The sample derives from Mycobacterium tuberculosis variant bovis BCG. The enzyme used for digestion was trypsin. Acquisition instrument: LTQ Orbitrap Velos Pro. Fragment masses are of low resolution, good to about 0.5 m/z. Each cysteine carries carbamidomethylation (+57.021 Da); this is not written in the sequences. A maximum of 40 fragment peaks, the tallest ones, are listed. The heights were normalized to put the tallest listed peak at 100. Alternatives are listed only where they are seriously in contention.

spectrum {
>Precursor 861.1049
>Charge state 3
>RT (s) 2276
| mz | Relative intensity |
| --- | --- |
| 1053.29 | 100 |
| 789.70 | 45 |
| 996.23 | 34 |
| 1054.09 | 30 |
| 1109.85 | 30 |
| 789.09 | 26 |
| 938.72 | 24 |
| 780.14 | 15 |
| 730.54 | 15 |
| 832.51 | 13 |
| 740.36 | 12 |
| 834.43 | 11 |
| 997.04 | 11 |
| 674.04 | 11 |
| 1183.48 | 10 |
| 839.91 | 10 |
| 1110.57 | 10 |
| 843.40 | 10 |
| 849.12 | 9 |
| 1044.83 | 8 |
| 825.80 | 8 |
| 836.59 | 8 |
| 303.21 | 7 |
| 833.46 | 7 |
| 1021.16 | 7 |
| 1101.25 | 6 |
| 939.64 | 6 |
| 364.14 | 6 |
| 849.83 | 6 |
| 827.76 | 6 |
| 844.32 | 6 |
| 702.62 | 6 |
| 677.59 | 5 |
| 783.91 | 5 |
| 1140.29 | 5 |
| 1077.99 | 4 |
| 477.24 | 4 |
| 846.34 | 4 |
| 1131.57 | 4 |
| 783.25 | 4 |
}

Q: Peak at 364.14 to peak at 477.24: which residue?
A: Taking the difference yields 113.10, in agreement with leucine or isoleucine (L/I), residue mass 113.08.

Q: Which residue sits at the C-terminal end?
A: Arginine (R)

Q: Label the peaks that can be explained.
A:
1053.29  y19^2
996.23  y18^2
1109.85  y20^2
789.09  y21^3
938.72  y17^2
780.14  y14^2
730.54  y13^2
832.51  y7
740.36  y20^3
674.04  y12^2
1183.48  y21^2
836.59  y15^2
303.21  y2
833.46  y7 iso1
364.14  b3
1140.29  b21^2
477.24  b4

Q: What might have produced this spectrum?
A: TDFLNDM(+15.99)GLVIADSIKPFAVDQR
Confidence in the match: 99%

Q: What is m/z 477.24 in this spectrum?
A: Assignment for m/z 477.24: b4, i.e. the first 4 residues (TDFL), charge 1+.

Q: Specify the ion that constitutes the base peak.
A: Peak at m/z 1053.29, assigned y19^2: the last 19 residues (NDMGLVIADSIKPFAVDQR), charge 2+.